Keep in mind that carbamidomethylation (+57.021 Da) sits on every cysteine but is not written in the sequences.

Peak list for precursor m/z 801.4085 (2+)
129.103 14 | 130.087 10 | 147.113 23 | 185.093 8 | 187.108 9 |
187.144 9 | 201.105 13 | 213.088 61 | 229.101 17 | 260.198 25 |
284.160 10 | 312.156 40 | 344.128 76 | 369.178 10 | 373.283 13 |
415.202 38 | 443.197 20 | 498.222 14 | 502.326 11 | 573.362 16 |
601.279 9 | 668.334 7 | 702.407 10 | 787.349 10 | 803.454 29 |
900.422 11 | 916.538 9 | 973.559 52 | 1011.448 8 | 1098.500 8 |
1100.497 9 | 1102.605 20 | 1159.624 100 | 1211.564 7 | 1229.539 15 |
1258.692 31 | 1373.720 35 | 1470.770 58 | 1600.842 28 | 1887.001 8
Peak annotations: 147.113 = y_1 +K | 260.198 = y_2 +L | 373.283 = y_3 +I | 502.326 = y_4 +E | 573.362 = y_5 +A | 702.407 = y_6 +E | 803.454 = y_7 +T | 916.538 = y_8 +L | 973.559 = y_9 +G | 1102.605 = y_10 +E | 1159.624 = y_11 +G | 1258.692 = y_12 +V | 1373.720 = y_13 +D | 1470.770 = y_14 +P | 229.101 = b_2 +MP | 344.128 = b_3 +D | 443.197 = b_4 +V | 900.422 = b_9 | 1100.497 = b_11 +EA | 1229.539 = b_12 +E | 129.103 = y_1-H2O | 130.087 = y_1-NH3 | 1011.448 = b_10-H2O | 201.105 = a_2 | 415.202 = a_4 | 185.093 = int. PD-CO | 213.088 = int. PD | 312.156 = int. PDV | 369.178 = int. PDVG | 498.222 = int. PDVGE
Interpretation: MPDVGEGLTEAEILK
Reliability: very high
Mods: none; Formula: C69H116N16O25S; Calculated monoisotopic mass: 1600.8018 Da; Mass error: +0.4 ppm; Bonds covered: 14 of 14; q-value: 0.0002; Order not shown by the fragments: none

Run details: This one is from Streptomyces rimosus subsp. rimosus. The sample: material: cells. Digestion enzyme: trypsin. Instrument: Q Exactive HF. Processing: isotope clusters collapsed and converted to charge 1; other peaks left as measured.